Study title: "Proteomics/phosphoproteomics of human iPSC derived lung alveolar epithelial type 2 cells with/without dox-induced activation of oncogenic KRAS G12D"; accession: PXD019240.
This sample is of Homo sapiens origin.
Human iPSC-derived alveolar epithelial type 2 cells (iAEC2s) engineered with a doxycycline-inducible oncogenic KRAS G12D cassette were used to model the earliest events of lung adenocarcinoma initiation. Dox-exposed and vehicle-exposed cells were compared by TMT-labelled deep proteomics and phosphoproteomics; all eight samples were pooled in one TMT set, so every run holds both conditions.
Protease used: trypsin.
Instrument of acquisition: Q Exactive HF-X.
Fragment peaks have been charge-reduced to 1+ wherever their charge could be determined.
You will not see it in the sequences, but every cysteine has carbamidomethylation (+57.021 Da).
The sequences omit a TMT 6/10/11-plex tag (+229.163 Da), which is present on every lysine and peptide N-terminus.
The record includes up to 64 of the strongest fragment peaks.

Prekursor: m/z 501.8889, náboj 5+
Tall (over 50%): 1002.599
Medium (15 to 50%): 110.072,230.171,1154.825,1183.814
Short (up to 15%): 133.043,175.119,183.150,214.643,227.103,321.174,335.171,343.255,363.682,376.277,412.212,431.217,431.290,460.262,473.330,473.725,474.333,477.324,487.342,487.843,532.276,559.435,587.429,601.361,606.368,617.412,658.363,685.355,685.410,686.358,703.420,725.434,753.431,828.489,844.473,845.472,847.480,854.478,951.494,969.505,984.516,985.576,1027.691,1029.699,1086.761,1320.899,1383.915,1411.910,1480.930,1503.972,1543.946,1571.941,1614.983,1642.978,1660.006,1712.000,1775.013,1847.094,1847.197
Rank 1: KPLKPCCACPETK, 0.99
Modifications: only the fixed ones; Formula: C98[13C]16H193N23[15N]4O28S3; Theoretical neutral mass: 2504.4089 Da; Backbone bonds with an ion: 9 of 12; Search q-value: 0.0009; Protein: Cytochrome c oxidase copper chaperone (COX17, Q14061); Residues: 18-30; Species: Homo sapiens; Neutral mass: 2504.408 Da; Order not fixed by the main ion series: P2-K4, P5-C6
Peak annotations: y1 (376.277) | y2 (477.324) | y3 (606.368) | y4 (703.420) | b1 (587.429) | b4 (1154.825) | b6 (1411.910) | b7 (1571.941) | b8 (1642.978) | y4-H2O (685.410) | y12-NH3(2+) (951.494) | a1 (559.435) | a6 (1383.915) | a7 (1543.946) | a8 (1614.983) | imm(C(cam)) (133.043) | cleaved tag (230.171)